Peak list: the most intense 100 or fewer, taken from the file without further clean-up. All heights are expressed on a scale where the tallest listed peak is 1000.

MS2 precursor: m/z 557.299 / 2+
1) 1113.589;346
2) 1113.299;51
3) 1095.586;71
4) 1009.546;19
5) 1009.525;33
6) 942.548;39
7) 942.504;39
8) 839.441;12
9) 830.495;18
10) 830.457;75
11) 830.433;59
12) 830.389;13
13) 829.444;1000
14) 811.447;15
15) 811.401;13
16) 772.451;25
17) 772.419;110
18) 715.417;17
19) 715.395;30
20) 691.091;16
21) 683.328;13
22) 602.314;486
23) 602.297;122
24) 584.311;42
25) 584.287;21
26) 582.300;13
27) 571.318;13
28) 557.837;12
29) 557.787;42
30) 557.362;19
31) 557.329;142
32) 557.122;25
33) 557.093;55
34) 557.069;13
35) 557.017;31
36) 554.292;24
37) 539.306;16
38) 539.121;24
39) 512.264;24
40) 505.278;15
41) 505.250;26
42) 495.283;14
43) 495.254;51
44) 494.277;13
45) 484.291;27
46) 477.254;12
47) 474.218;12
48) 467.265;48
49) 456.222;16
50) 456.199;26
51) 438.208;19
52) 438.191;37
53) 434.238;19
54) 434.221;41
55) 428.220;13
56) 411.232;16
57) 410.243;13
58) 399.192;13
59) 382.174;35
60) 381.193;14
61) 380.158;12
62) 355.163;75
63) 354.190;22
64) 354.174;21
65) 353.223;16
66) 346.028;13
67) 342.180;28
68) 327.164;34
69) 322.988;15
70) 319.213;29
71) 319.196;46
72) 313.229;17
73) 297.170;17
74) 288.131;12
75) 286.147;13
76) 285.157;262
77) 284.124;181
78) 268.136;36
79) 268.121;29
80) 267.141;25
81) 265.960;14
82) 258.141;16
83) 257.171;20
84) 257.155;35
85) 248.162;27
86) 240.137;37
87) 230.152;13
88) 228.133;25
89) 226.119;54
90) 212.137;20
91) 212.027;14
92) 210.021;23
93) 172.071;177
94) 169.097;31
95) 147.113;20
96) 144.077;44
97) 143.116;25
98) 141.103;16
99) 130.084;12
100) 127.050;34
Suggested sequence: NGIGGIPADATK
Chance of being right: 0.99
Modifications: none
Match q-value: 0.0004
Neutral mass: 1112.583 Da
Stretches of unproven order: N1-G2, P7-A8
Annotated peaks: y1-NH3 = 130.084; internal-PA-CO = 141.103; a2 = 144.077; y1 = 147.113; internal-PA = 169.097; b2 = 172.071; internal-GIG = 228.133; y2-H2O = 230.152; y2 = 248.162; b3-H2O = 267.141; internal-PAD = 284.124; b3 = 285.157; y3 = 319.196; b4 = 342.180; internal-PADA = 355.163; b5-H2O = 381.193; b5-NH3 = 382.174; b5 = 399.192; y4 = 434.221; b6-H2O = 494.277; b6-NH3 = 495.254; y6-H2O = 584.311; y6 = 602.314; y7 = 715.395; y8 = 772.419; y9 = 829.444; parent = 1113.589

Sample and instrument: Digestion was done with trypsin.